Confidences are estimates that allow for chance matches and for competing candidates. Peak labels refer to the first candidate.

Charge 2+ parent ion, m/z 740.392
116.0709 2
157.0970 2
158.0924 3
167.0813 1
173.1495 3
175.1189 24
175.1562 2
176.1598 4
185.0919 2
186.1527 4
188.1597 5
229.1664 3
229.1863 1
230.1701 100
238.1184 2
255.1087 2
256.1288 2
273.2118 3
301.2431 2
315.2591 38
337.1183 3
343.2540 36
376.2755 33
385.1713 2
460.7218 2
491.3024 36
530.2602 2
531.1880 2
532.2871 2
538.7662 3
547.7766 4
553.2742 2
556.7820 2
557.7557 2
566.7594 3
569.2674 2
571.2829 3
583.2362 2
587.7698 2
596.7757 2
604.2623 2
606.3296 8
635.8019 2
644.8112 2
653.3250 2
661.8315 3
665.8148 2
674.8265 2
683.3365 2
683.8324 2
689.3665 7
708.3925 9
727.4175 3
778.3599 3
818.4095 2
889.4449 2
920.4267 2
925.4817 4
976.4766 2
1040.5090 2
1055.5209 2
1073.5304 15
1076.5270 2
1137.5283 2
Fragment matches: 376.2755 [y1], 491.3024 [y2], 606.3296 [y3], 1137.5283 [y8], 569.2674 [y8²⁺], 343.2540 [b1], 727.4175 [b5], 689.3665 [y4-CH4SO], 818.4095 [y5-CH4SO], 889.4449 [y6-CH4SO], 976.4766 [y7-CH4SO], 1073.5304 [y8-CH4SO], 925.4817 [b7-CH4SO], 1040.5090 [b8-CH4SO], 315.2591 [a1], 708.3925 [parent-CH4SO²⁺], 238.1184 [PSA-H2O internal], 256.1288 [PSA internal], 385.1713 [PSAE internal], 230.1701 [intact tag]
Sequence: [+229.1629]-IPSAEM[+15.9949]N[+0.9840]DK[+229.1629], probability 98%
Modified residues: a TMT 6/10/11-plex tag on the N-terminus, oxidation on M6, deamidation on N7 and a TMT 6/10/11-plex tag on K9 | Matched intensity: 71% | Bonds covered: 5 of 8 | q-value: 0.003 | Protein match: Titin (Ttn, A2ASS6) | Residues: 7592-7600 | Organism: Mus musculus | Order not shown by the fragments: P2-E5

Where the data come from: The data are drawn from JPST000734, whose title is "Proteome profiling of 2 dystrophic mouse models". Source species: Mus musculus. The sample: strain: C57BL/6 background; material: tibialis anterior muscle; health: mixed: healthy and Duchenne muscular dystrophy models; time: 16 weeks of age; multiplexed genotypes: wild type, mdx, mdx52 (3 mice each); fraction: IEF fraction 16. The proteins underwent trypsin digestion. Fragmentation was carried out by HCD, with Q Exactive as the instrument.